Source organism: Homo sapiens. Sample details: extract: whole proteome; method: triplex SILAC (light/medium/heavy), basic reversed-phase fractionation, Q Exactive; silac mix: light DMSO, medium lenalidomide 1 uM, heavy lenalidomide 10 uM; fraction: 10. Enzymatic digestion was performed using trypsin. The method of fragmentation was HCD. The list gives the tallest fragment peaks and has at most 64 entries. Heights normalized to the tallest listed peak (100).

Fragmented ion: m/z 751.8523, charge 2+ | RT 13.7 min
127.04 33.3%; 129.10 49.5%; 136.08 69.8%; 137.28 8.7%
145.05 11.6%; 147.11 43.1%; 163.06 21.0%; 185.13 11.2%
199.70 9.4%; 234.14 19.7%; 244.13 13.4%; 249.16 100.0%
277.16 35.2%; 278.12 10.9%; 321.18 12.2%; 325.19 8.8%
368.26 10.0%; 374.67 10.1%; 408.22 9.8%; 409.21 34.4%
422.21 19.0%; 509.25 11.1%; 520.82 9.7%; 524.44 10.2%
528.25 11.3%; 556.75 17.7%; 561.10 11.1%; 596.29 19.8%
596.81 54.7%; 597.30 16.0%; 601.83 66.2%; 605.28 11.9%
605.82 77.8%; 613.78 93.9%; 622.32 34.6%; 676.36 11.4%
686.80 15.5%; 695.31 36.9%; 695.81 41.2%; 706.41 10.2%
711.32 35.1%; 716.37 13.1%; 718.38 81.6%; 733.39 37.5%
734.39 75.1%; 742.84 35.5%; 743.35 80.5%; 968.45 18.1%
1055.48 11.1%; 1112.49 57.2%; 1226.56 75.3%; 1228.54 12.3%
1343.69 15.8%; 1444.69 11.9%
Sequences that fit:
1. LYNGSEKDSSTSSK [confident]
Modified residues: none | Monoisotopic mass: 1501.6896 Da | Mass error: +0.3 ppm | Explained intensity: 55% | Protein match: Oxysterol-binding protein-related protein 8 (OSBPL8, Q9BZF1) | Position in protein: 101-114 | Organism: Homo sapiens | Precursor neutral mass: 1501.690 Da | Order taken from the database: E6-K7, S10-T11
Annotated peaks: 147.11 [y1] | 234.14 [y2] | 321.18 [y3] | 509.25 [y5] | 596.29 [y6] | 711.32 [y7] | 968.45 [y9] | 1055.48 [y10] | 528.25 [y10^2+] | 1112.49 [y11] | 556.75 [y11^2+] | 1226.56 [y12] | 613.78 [y12^2+] | 695.31 [y13^2+] | 277.16 [b2] | 129.10 [y1-H2O] | 686.80 [y13-NH3^2+] | 249.16 [a2] | 742.84 [prec-H2O^2+] | 743.35 [prec-NH3^2+] | 244.13 [internal KD] | 278.12 [internal YN] | 136.08 [Y immonium] | 695.81 [y13^2+ isotope]